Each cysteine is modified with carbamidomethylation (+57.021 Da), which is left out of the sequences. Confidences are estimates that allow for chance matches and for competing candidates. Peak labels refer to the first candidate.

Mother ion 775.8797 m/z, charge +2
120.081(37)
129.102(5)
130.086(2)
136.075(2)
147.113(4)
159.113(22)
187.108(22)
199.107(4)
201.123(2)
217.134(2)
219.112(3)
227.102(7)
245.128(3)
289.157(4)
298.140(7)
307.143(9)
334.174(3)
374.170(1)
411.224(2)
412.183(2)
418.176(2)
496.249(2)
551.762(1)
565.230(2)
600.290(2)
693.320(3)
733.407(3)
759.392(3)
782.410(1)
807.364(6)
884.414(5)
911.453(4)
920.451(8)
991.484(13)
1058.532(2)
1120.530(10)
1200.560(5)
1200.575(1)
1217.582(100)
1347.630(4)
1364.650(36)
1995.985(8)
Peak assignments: immonium F = 120.081 | y1-H2O = 129.102 | y1-NH3 = 130.086 | y1 = 147.113 | a2 = 159.113 | b2 = 187.108 | internal-PE-CO = 199.107 | internal-FP-CO = 217.134 | internal-PE = 227.102 | internal-FP = 245.128 | internal-PEA = 298.140 | y2 = 307.143 | b3 = 334.174 | internal-FPE = 374.170 | internal-PEAL = 411.224 | y3-H2O = 418.176 | y8^2 = 496.249 | y9-H2O^2 = 551.762 | y4 = 565.230 | y10-H2O^2 = 600.290 | y5 = 693.320 | y6 = 807.364 | y7 = 920.451 | y8 = 991.484 | y9 = 1120.530 | y10-NH3 = 1200.560 | y10 = 1217.582 | y11-NH3 = 1347.630 | y11 = 1364.650
Best match: SVFPEALNKEECK
Estimated probability: 0.99
Chemical formula: C67H107N17O23S; Theoretical neutral mass: 1549.7446 Da

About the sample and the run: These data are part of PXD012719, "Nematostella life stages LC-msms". Derived from Nematostella vectensis. The peptides result from digestion with trypsin. Instrument = Q Exactive. Note that fragments of known charge are reported as if singly charged.